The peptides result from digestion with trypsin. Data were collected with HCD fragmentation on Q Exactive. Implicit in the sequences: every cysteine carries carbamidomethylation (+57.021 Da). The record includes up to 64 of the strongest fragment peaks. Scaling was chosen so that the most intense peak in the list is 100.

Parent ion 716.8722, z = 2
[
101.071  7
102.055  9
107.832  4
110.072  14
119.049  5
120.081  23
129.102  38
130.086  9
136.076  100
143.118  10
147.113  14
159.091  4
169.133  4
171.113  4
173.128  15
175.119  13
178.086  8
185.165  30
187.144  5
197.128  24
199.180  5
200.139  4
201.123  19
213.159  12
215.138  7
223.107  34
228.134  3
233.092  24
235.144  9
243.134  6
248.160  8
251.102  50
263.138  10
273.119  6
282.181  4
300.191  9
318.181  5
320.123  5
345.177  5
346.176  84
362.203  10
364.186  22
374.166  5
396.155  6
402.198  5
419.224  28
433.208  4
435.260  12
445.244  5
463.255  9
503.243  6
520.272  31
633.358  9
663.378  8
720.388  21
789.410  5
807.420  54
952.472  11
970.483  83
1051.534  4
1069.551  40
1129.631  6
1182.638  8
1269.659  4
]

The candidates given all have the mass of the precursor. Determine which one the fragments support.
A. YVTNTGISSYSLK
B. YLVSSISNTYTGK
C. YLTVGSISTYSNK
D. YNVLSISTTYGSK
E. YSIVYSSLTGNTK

The answer is YSIVYSSLTGNTK, option E.

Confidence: 0.99
Marked peaks: y1 147.113, y2 248.160, y3 362.203, y4 419.224, y5 520.272, y6 633.358, y7 720.388, y8 807.420, y9 970.483, y10 1069.551, y11 1182.638, y12 1269.659, b2 251.102, b3 364.186, b4 463.255, y1-H2O 129.102, y1-NH3 130.086, y3-NH3 345.177, y4-NH3 402.198, y5-NH3 503.243, y8-H2O 789.410, y9-H2O 952.472, y10-H2O 1051.534, b2-H2O 233.092, b3-H2O 346.176, b4-H2O 445.244, a2 223.107, a4 435.260, internal SI-CO 173.128, internal IV-CO 185.165, internal LT-CO 187.144, internal LT-H2O 197.128, internal SI 201.123, internal IV 213.159, internal LT 215.138, internal VY-CO 235.144, internal VY 263.138, internal TGN 273.119, internal SIV-H2O 282.181, internal SIV 300.191, internal TGNT 374.166, Imm-Y 136.076